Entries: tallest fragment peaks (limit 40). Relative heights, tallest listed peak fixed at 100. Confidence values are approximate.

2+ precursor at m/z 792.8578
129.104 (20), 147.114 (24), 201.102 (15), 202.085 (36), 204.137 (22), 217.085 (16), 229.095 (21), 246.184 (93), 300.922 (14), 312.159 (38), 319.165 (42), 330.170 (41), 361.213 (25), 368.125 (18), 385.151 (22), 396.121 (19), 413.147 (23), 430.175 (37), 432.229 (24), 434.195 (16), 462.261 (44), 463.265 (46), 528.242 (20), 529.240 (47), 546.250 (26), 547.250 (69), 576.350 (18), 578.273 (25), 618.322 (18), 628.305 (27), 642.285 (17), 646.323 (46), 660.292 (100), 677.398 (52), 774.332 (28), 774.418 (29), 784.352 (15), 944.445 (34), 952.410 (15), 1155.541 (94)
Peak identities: 129.104 y1-H2O, 147.114 y1, 202.085 b2, 204.137 y2, 319.165 y3, 413.147 b4-NH3, 430.175 b4, 434.195 y4, 578.273 y11(2+), 642.285 y6-H2O, 660.292 y6, 774.332 y7, 944.445 y9, 1155.541 y11
Candidate peptides:
#1 SNNNPNGLNPEDN(deam)GK (0.99)
Modified residues: deamidation on N13 | Molecular formula: C62H97N21O28 | Mass error: +12.5 ppm | Bonds covered: 9 of 14 | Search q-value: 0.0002 | Measured neutral mass: 1583.701 Da | Stretches of unproven order: S1-N2, P5-N6, G7-L8, P10-E11

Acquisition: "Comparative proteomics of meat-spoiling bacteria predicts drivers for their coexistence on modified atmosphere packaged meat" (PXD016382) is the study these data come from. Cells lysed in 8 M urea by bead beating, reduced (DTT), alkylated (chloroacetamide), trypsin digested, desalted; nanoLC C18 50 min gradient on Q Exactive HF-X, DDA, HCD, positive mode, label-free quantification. Experimental condition: material: bacterial cells; medium: meat simulation medium; time: exponential growth phase. Protein cleavage by trypsin. Instrument: Q Exactive HF-X, HCD.